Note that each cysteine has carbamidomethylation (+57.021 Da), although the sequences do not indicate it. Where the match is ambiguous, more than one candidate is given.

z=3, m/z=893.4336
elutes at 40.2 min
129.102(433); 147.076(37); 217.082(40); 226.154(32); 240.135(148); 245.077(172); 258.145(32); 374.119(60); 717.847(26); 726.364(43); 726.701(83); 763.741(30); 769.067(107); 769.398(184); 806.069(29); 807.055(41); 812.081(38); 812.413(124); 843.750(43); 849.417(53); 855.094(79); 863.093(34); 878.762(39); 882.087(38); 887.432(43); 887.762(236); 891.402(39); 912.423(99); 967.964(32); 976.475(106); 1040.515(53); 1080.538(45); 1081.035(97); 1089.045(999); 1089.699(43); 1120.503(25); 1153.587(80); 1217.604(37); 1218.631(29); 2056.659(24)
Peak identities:
147.076	y1
217.082	a2
226.154	KP internal
240.135	EK-H2O internal
245.077	b2
258.145	EK internal
374.119	b3
769.067	y19+++
769.398	y19+++ 13C
812.081	y20+++
855.094	y21+++
887.432	precursor-H2O+++
887.762	precursor-NH3+++
891.402	y7
912.423	y15++
967.964	y16-NH3++
976.475	y16++
1040.515	y17++
1080.538	y18-NH3++
1081.035	b18++
1089.045	y18++
1217.604	y20++
Proposed peptide: DEEKPKKSSLCRTVEGCREELQ
Match probability: 90%
Mods: only the fixed ones
Elemental formula: C108H184N34O41S2
Mass error: -0.4 ppm
Intensity explained: 69%
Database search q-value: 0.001

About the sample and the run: Digestion protease: Asp-N. The instrument was Orbitrap Exploris 480, and the fragmentation method was HCD.